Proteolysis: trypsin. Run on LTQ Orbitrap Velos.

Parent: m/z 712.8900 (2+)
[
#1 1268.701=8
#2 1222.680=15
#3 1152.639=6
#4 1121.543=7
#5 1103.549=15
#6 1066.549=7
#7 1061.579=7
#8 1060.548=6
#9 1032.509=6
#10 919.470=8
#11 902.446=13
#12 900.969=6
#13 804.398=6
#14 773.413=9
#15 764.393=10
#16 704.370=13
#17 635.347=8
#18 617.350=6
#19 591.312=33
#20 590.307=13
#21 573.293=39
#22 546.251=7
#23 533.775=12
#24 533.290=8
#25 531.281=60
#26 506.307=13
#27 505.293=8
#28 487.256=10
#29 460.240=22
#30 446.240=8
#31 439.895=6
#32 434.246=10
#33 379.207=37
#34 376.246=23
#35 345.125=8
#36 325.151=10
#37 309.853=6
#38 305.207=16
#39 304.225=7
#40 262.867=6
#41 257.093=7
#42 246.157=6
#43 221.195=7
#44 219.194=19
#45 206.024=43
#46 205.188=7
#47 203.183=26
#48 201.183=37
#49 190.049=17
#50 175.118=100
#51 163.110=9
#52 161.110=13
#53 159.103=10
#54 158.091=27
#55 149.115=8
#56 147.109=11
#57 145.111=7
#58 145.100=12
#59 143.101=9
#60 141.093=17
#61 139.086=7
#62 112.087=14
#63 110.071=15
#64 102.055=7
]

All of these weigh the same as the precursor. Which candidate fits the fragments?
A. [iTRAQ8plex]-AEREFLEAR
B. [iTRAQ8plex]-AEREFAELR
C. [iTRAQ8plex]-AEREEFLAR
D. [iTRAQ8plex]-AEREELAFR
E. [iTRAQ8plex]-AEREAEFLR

Answer: C
b and y ions matched to peaks: 6 for A, 5 for B, 11 for C, 8 for D and 5 for E.

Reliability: secure
Peak assignments: y1 (175.118), y2 (246.157), y4 (506.307), y5 (635.347), y6 (764.393), b1 (376.246), b2 (505.293), b5 (919.470), b5++ (460.240), b6 (1066.549), b6++ (533.775), y1-NH3 (158.091), y5-H2O (617.350), y8-NH3 (1032.509), b4-NH3 (773.413), b5-NH3 (902.446), precursor-NH3++ (704.370), imm(E) (102.055), imm(R-NH3) (112.087)